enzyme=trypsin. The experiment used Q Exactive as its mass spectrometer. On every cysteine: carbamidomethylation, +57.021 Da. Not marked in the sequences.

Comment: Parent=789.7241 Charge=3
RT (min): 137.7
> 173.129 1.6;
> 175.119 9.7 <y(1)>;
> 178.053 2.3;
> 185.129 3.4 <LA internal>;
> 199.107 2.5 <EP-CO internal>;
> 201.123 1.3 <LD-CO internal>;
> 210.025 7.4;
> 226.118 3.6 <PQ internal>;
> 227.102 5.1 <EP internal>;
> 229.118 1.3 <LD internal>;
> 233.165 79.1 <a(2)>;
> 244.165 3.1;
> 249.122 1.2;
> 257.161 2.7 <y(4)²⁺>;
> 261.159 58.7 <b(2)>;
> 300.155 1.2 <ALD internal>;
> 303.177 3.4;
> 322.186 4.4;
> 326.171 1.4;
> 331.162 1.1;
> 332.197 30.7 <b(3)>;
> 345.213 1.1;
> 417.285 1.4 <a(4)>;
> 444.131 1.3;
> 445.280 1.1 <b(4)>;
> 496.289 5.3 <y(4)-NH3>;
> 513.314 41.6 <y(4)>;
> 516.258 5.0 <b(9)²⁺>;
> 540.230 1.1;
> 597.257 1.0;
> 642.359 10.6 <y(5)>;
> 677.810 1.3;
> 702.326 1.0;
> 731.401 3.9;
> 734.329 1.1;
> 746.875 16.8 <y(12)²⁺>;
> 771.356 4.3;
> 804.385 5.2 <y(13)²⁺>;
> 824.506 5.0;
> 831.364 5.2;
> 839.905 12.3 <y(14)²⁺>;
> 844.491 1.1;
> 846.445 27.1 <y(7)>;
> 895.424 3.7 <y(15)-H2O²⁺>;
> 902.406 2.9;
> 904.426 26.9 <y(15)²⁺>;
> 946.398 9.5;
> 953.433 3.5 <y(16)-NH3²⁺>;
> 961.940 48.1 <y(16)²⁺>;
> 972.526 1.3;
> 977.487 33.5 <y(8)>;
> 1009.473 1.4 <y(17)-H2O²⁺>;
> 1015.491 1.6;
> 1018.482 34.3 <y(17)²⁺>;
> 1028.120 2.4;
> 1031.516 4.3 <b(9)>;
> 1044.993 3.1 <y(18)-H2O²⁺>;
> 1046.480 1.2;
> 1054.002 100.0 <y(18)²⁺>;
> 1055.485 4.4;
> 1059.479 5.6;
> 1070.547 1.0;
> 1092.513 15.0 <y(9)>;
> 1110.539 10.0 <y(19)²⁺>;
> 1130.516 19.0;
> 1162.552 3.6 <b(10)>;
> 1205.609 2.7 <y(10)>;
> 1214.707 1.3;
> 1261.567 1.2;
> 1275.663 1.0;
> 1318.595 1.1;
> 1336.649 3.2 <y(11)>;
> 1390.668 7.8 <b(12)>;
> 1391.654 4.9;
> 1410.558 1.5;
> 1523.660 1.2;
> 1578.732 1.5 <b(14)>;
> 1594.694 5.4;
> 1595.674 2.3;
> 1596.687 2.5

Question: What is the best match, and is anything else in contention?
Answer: FLALDEADRMLDMGFEPQIR
Conf.: 0.99